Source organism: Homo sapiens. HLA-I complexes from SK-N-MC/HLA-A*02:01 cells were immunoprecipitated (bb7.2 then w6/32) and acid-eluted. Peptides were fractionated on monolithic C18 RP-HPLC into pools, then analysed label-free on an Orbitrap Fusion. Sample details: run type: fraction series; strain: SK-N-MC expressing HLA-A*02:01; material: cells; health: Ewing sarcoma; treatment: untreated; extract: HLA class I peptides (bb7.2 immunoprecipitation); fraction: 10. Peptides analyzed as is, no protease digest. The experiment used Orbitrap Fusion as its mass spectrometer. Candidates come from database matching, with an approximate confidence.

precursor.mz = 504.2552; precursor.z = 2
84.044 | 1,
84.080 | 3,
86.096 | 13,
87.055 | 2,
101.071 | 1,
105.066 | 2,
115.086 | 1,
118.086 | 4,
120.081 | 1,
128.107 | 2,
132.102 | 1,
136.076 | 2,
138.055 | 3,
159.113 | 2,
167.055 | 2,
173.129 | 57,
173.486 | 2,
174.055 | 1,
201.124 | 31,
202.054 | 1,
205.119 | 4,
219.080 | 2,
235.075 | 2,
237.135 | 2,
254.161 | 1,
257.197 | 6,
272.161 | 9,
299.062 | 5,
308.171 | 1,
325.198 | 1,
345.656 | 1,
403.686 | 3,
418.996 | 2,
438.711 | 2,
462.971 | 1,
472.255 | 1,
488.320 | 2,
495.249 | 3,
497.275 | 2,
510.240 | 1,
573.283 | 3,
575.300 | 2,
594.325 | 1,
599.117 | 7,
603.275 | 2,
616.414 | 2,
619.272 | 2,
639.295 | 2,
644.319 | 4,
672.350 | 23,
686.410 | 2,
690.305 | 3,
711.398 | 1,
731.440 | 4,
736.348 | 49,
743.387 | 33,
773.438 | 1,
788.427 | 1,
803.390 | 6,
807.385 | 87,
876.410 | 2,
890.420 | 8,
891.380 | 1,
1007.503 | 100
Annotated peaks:
| m/z | ion |
|---|---|
| 118.086 | y1 +V |
| 205.119 | y2 +S |
| 639.295 | y5 +RM(+15.99)M |
| 736.348 | y6 +P |
| 807.385 | y7 +A |
| 201.124 | b2 +SI |
| 272.161 | b3 +A |
| 672.350 | b6 +PRM(+15.99) |
| 803.390 | b7 +M |
| 890.420 | b8 +S |
| 575.300 | y5-CH4SO |
| 743.387 | y7-CH4SO |
| 173.129 | a2 |
| 472.255 | precursor-CH4SO^2 |
| 495.249 | precursor-H2O^2 |
| 1007.503 | precursor |
| 254.161 | internal PR |
| 325.198 | internal APR |
| 619.272 | internal PRM(+15.99)MS |
| 86.096 | immonium L/I |
Best candidate: SIAPRM(+15.99)MSV
Estimated confidence: 0.95
PTMs: oxidation on M6
Chemical formula: C41H74N12O13S2
Monoisotopic mass: 1006.4940 Da
Error: +1.9 ppm
Matched intensity: 82%
Bond coverage: 6 of 8
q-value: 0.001
Protein: DNA-directed RNA polymerase II subunit RPB2 (POLR2B, P30876)
Protein's organism: Homo sapiens
Observed mass: 1006.496 Da
Probably co-isolated: AM(+15.99)PPPPPQGV, charge 2, m/z 503.76; its peaks: b2 219.080, y5 497.275, b5 510.240, y6 594.325, y8 788.427